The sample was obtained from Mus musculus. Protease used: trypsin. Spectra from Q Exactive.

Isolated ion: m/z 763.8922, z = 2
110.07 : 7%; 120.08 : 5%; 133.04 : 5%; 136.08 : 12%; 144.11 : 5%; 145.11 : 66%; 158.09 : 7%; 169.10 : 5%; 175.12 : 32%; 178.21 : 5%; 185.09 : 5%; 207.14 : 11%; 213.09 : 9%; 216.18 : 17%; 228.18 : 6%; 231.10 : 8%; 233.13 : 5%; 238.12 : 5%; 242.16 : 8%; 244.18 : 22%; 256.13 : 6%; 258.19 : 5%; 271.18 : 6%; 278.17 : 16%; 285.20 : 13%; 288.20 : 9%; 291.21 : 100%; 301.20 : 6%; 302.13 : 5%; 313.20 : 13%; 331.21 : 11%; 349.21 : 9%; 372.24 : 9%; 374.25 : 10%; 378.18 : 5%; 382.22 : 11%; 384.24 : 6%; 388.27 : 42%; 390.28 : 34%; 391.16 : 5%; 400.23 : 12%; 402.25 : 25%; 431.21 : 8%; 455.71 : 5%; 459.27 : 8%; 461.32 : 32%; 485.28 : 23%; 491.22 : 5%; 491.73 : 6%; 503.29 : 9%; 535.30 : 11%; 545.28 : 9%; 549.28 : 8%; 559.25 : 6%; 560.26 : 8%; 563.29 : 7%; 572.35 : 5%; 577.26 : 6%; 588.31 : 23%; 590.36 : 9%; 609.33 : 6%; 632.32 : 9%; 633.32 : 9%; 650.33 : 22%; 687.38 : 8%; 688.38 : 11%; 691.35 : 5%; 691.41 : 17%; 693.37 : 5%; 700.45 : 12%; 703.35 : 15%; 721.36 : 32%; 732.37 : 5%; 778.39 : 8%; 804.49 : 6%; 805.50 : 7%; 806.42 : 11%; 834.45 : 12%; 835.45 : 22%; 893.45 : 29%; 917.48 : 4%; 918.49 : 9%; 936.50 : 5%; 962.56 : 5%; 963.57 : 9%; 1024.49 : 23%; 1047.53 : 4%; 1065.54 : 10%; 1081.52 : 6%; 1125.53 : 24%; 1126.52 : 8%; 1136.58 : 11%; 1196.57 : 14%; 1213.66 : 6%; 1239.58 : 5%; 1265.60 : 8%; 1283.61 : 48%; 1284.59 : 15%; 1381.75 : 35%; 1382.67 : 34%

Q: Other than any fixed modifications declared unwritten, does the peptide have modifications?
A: Yes, it has an iTRAQ 4-plex tag on the N-terminus and carbamidomethylation on C11.

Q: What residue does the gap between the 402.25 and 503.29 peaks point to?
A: The step is 101.04; threonine (T) has residue mass 101.05 and matches it.

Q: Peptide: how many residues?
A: It has 13 residues.

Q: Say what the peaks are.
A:
| m/z | ion |
|---|---|
| 175.12 | y(1) |
| 288.20 | y(2) |
| 549.28 | y(4) |
| 650.33 | y(5) |
| 806.42 | y(7) |
| 893.45 | y(8) |
| 1024.49 | y(9) |
| 1125.53 | y(10) |
| 1196.57 | y(11) |
| 1283.61 | y(12) |
| 244.18 | b(1) |
| 331.21 | b(2) |
| 402.25 | b(3) |
| 503.29 | b(4) |
| 721.36 | b(6) |
| 778.39 | b(7) |
| 1239.58 | b(11) |
| 158.09 | y(1)-NH3 |
| 271.18 | y(2)-NH3 |
| 431.21 | y(3)-NH3 |
| 632.32 | y(5)-H2O |
| 732.37 | y(6)-NH3 |
| 1265.60 | y(12)-H2O |
| 313.20 | b(2)-H2O |
| 384.24 | b(3)-H2O |
| 485.28 | b(4)-H2O |
| 703.35 | b(6)-H2O |
| 216.18 | a(1) |
| 374.25 | a(3) |
| 693.37 | a(6) |
| 391.16 | int. SATM |
| 133.04 | immonium C(cam) |
| 145.11 | intact tag |

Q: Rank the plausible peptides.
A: {"(itraq4)-VSATMSGVTTC(cam)LR": "99%"}

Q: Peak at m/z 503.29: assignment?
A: Ion: b(4). m/z: 503.29. Corresponds to the first 4 residues (VSAT), charge 1+.

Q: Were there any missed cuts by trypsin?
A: Zero missed sites.

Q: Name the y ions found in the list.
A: y1, y2, y4, y5, y7, y8, y9, y10, y11 and y12.

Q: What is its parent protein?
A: Tubulin beta-4A chain (Tubb4a, Q9D6F9), residues 229 to 241 (not unique: other genes encoding it, 4).